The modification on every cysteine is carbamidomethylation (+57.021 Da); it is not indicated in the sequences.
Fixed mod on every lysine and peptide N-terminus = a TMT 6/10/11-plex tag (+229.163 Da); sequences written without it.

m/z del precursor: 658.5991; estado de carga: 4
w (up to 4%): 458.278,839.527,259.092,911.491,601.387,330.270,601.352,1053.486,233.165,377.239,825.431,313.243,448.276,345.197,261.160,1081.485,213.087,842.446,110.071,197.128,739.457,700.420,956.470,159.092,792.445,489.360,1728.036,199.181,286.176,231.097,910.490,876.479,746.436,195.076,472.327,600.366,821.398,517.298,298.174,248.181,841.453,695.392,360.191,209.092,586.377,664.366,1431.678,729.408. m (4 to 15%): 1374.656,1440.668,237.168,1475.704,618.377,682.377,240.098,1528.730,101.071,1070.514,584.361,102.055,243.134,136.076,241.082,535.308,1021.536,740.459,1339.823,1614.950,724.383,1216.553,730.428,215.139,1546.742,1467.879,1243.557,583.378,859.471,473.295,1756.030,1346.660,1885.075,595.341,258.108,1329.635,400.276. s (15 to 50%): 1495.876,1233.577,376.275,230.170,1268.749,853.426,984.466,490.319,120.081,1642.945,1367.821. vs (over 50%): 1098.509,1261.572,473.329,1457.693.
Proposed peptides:
  DLHEEMNYITAIIEEQPK (confident)
PTMs: only the fixed ones
Calculated monoisotopic mass: 2630.3667 Da
Error: +0.2 ppm
Matched intensity: 69%
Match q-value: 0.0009
Ions assigned:
101.071	imm(Q)
102.055	imm(E)
110.071	imm(H)
136.076	imm(Y)
197.128	internal IT-H2O
215.139	internal IT
230.170	cleaved tag
231.097	internal EE-CO
237.168	y2^2
240.098	internal EQ-H2O
241.082	internal EE-H2O
243.134	internal IE
258.108	internal EQ
259.092	internal EE
286.176	internal ITA
298.174	b3^2
345.197	b1
376.275	y1
458.278	b2
473.329	y2
583.378	y3-H2O
584.361	y3-NH3
595.341	b3
601.387	y3
724.383	b4
730.428	y4
825.431	a5
842.446	y5-NH3
853.426	b5
859.471	y5
956.470	a6
984.466	b6
1070.514	a7
1081.485	b7-NH3
1098.509	b7
1233.577	a8
1243.557	b8-H2O
1261.572	b8
1346.660	a9
1374.656	b9
1457.693	b10-H2O
1475.704	b10
1528.730	b11-H2O
1546.742	b11

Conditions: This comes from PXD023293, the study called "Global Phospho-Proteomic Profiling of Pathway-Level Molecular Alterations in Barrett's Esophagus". The sample was obtained from Homo sapiens. Sample conditions: material: esophageal biopsy; multiplexed: Barrett's esophagus, paired adjacent normal and non-Barrett's control biopsies. Proteolysis was carried out with trypsin. Tandem mass spectra were obtained on Q Exactive HF-X. Multiply charged fragments may be listed at their singly charged m/z, since the data were charge-deconvoluted.